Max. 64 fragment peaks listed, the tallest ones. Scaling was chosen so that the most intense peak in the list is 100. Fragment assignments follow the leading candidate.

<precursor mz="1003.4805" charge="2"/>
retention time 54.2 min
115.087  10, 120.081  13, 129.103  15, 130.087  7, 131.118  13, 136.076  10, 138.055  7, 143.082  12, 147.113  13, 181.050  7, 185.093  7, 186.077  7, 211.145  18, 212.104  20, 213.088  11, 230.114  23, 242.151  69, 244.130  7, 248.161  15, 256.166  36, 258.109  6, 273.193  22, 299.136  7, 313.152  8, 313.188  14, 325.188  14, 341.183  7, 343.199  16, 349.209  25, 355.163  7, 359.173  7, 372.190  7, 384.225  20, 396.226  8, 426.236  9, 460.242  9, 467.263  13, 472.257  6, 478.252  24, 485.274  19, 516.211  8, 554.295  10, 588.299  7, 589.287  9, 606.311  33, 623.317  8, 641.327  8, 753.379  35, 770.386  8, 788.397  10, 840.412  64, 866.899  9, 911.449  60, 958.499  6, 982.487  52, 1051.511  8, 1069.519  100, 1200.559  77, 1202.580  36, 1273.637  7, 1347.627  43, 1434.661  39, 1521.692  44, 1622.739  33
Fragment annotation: 147.113 [y1], 248.161 [y2], 349.209 [y3], 478.252 [y4], 606.311 [y5], 753.379 [y6], 840.412 [y7], 911.449 [y8], 982.487 [y9], 1069.519 [y10], 1200.559 [y11], 1347.627 [y12], 1434.661 [y13], 1521.692 [y14], 1622.739 [y15], 143.082 [b2], 256.166 [b3], 384.225 [b4], 485.274 [b5], 129.103 [y1-H2O], 130.087 [y1-NH3], 460.242 [y4-H2O], 588.299 [y5-H2O], 589.287 [y5-NH3], 1051.511 [y10-H2O], 866.899 [y16-H2O^2+], 467.263 [b5-H2O], 554.295 [b6-H2O], 641.327 [b7-H2O], 788.397 [b8-H2O], 115.087 [a2], 212.104 [int. QT-H2O], 230.114 [int. QT], 242.151 [int. LQ], 258.109 [int. QE], 313.188 [int. ALQ], 325.188 [int. LQT-H2O], 343.199 [int. LQT], 120.081 [immonium F]
Candidate: AALQTSSFMSAASFQETTK (confidence 0.99)
PTMs: none | Chemical formula: C86H136N22O31S | Calculated mass: 2004.9463 Da | Bond coverage: 17 of 18 | Neutral mass: 2004.946 Da | Residues the ladder does not order: none

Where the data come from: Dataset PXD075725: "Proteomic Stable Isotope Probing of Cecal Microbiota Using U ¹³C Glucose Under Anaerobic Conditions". Experimental condition: organism: mouse cecal microbiota; treatment: 100% U-13C glucose labelling; medium: deoxygenated M9 medium with 0.3 g/L sodium thioglycolate; setting: anaerobic incubation. The digest was prepared with trypsin. Acquisition details: instrument Orbitrap Fusion Lumos, fragmentation HCD.